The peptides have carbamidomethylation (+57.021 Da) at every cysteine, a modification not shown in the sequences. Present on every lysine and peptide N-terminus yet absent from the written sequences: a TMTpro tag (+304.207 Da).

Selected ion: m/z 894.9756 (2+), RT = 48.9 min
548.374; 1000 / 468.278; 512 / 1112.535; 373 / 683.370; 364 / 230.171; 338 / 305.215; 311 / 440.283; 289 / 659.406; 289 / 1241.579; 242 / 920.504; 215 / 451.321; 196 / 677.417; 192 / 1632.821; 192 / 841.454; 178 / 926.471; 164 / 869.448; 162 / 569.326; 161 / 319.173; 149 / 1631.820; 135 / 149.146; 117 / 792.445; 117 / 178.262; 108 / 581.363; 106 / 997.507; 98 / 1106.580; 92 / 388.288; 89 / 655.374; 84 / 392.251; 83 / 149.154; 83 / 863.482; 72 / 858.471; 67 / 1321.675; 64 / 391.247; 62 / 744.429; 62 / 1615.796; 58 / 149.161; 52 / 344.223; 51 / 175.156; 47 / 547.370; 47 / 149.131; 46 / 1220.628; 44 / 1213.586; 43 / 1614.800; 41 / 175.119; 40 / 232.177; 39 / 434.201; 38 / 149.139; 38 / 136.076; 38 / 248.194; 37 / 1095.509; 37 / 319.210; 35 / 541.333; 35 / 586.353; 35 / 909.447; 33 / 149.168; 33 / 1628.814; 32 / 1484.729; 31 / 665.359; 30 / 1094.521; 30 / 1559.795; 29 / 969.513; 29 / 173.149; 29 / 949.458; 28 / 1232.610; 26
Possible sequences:
1. YTNWGADEPK - 0.99
Calculated monoisotopic mass: 1787.9339 Da; Precursor error: +1.5 ppm; Cleavages seen: 9 of 9; Neutral mass: 1787.937 Da; Residues the ladder does not order: none
Peak labels:
136.08  imm Y
305.22  whole tag
440.28  a1
451.32  y1
468.28  b1
541.33  a2
548.37  y2
569.33  b2
655.37  a3
659.41  y3-H2O
665.36  b3-H2O
677.42  y3
683.37  b3
792.45  y4
841.45  a4
863.48  y5
869.45  b4
909.45  b5-NH3
920.50  y6
926.47  b5
969.51  a6
997.51  b6
1094.52  b7-H2O
1095.51  b7-NH3
1106.58  y7
1112.54  b7
1213.59  a8
1220.63  y8
1241.58  b8
1321.68  y9

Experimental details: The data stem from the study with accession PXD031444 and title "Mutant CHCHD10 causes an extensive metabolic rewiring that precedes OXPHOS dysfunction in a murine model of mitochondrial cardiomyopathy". Source organism: Mus musculus. Recorded for this sample: material: heart. Digestion was done with trypsin. Instrument: Orbitrap Fusion Lumos (fragmentation by HCD).